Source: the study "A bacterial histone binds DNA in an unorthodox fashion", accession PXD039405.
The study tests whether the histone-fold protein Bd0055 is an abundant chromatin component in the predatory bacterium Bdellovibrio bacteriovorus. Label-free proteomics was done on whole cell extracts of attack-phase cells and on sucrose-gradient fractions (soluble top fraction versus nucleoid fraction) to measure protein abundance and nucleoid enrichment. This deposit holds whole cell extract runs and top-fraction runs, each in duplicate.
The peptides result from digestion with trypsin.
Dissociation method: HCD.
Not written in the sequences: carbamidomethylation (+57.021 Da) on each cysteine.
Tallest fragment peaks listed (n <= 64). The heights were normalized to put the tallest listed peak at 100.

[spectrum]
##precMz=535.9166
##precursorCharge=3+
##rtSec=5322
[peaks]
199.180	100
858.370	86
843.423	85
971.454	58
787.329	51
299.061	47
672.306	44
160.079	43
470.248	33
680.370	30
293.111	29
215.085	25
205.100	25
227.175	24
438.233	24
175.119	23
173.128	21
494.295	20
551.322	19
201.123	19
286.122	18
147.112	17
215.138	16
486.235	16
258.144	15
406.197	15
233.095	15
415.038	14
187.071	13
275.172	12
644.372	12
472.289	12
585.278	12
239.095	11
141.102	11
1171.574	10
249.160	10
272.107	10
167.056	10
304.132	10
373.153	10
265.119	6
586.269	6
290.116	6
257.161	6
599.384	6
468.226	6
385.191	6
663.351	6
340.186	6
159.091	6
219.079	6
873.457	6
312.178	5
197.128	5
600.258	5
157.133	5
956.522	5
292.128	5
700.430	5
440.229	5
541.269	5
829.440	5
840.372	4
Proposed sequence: MTAMSILADSDSAHR
Conf.: 0.99
Calculated mass: 1604.7287 Da | From protein: Aminopeptidase N (pepN, Q6MK88) | Position in protein: 717-731 | Species: Bdellovibrio bacteriovorus | Observed mass: 1604.728 Da | Order not shown by the fragments: M1-T2, S5-I6, S12-A13
Interpreted peaks: y1 175.119, y2 312.178, y4 470.248, y5 585.278, y6 672.306, y7 787.329, y8 858.370, y9 971.454, y9 2+ 486.235, y11 1171.574, b2 233.095, b3 304.132, b2-H2O 215.085, b3-H2O 286.122, a2 205.100, int(AMS-H2O) 272.107, int(AMS) 290.116